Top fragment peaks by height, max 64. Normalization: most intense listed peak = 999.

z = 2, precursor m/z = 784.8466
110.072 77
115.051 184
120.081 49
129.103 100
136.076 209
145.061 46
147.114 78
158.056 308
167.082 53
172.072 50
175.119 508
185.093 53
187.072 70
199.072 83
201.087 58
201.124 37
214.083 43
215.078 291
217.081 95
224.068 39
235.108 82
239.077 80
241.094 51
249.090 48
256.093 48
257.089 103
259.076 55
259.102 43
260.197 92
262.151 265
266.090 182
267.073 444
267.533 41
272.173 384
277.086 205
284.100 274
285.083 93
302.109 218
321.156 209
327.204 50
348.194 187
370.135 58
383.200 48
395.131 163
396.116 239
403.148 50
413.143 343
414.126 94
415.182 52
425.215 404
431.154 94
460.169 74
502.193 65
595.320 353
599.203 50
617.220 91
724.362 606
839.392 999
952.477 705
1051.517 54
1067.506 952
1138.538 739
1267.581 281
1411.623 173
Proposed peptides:
1) (carb)-NGSEADIDEGLYSR - 0.99
Modified residues: carbamylation on the N-terminus | Matched intensity: 70% | Bond coverage: 12 of 13 | From protein: Ubiquitin-like modifier-activating enzyme 1 (UBA1, P22314) | Species: Homo sapiens | Measured neutral mass: 1567.679 Da
Interpreted peaks:
110.072 77 ?
115.051 184 ?
120.081 49 ?
129.103 100 ?
136.076 209 imm(Y)
145.061 46 internal GS
147.114 78 ?
158.056 308 b1
167.082 53 ?
172.072 50 ?
175.119 508 y1
185.093 53 ?
187.072 70 internal AD
199.072 83 internal SE-H2O
201.087 58 internal EA
201.124 37 ?
214.083 43 ?
215.078 291 b2
217.081 95 internal SE
224.068 39 ?
235.108 82 ?
239.077 80 ?
241.094 51 ?
249.090 48 ?
256.093 48 ?
257.089 103 ?
259.076 55 ?
259.102 43 ?
260.197 92 ?
262.151 265 y2
266.090 182 ?
267.073 444 ?
267.533 41 ?
272.173 384 ?
277.086 205 ?
284.100 274 b3-H2O
285.083 93 b3-NH3
302.109 218 b3
321.156 209 ?
327.204 50 ?
348.194 187 ?
370.135 58 ?
383.200 48 ?
395.131 163 ?
396.116 239 ?
403.148 50 internal SEAD
413.143 343 b4-H2O
414.126 94 b4-NH3
415.182 52 internal ADID
425.215 404 y3
431.154 94 b4
460.169 74 ?
502.193 65 b5
595.320 353 y5
599.203 50 b6-H2O
617.220 91 b6
724.362 606 y6
839.392 999 y7
952.477 705 y8
1051.517 54 ?
1067.506 952 y9
1138.538 739 y10
1267.581 281 y11
1411.623 173 y13

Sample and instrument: The analysed material came from Homo sapiens. Sample conditions: strain: HEK293T; material: cells; method: Q Exactive, data-dependent MS/MS. Proteolysis: trypsin. The peptide ions were fragmented by HCD.